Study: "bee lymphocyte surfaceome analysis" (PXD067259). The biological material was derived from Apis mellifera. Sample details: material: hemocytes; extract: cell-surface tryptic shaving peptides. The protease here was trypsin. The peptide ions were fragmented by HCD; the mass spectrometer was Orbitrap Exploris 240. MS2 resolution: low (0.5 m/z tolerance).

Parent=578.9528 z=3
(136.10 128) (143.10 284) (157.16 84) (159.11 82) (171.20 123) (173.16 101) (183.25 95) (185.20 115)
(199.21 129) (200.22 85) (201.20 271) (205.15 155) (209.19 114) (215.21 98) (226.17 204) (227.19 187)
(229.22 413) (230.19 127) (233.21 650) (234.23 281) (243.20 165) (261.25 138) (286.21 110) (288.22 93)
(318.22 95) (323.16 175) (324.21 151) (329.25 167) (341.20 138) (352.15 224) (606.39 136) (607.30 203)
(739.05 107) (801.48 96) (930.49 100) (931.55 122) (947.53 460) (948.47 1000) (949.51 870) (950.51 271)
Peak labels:
imm. Y: 136.10
y1-H2O: 157.16
a2: 233.21
b2-H2O: 243.20
b2: 261.25
b3: 318.22
y3: 329.25
y5: 606.39
y8: 947.53
First choice: IFGIDNKPEDYNGPR (90%)
Modified residues: none | Elemental formula: C77H115N21O25 | Monoisotopic mass: 1733.8373 Da | Share of listed intensity explained: 24% | Bond coverage: 5 of 14 | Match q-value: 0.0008 | Protein match: protein disulfide-isomerase (412526, A0A7M7R900) | Measured neutral mass: 1733.837 Da | Order taken from the database: I1-F2, I4-K7, P8-D10, Y11-N12, G13-R15